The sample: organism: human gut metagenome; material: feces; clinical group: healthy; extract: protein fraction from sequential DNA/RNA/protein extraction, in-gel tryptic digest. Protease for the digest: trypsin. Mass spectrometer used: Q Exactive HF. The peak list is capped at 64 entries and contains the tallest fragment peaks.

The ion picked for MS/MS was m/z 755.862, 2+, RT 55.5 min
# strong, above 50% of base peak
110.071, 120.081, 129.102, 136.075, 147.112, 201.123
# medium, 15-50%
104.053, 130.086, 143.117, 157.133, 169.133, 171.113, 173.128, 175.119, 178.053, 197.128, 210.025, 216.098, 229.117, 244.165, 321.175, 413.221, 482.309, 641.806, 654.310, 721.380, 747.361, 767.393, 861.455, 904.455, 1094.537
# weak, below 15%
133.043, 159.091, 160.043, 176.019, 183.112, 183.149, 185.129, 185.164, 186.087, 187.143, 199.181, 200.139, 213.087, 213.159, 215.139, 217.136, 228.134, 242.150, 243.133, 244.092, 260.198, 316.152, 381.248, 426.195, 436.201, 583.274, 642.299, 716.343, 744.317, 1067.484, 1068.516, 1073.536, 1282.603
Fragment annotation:
- 147.11: y1
- 321.18: y3
- 436.20: y4
- 583.27: y5
- 654.31: y6
- 767.39: y7
- 904.46: y8
- 1282.60: y11
- 641.81: y11++
- 229.12: b2
- 316.15: b3
- 744.32: b6
- 129.10: y1-H2O
- 130.09: y1-NH3
- 426.20: b4-H2O
- 201.12: a2
- 747.36: precursor-NH3++
- 157.13: int LA-CO
- 185.13: int LA
- 216.10: int SQ
- 110.07: H immonium
- 120.08: F immonium
- 136.08: Y immonium
Likeliest peptide: DISQYHLAFDSSK
Assignment confidence: confident
Formula: C67H99N17O23
Theoretical neutral mass: 1509.7100 Da
Bond coverage: 9 of 12
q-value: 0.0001
Precursor neutral mass: 1509.709 Da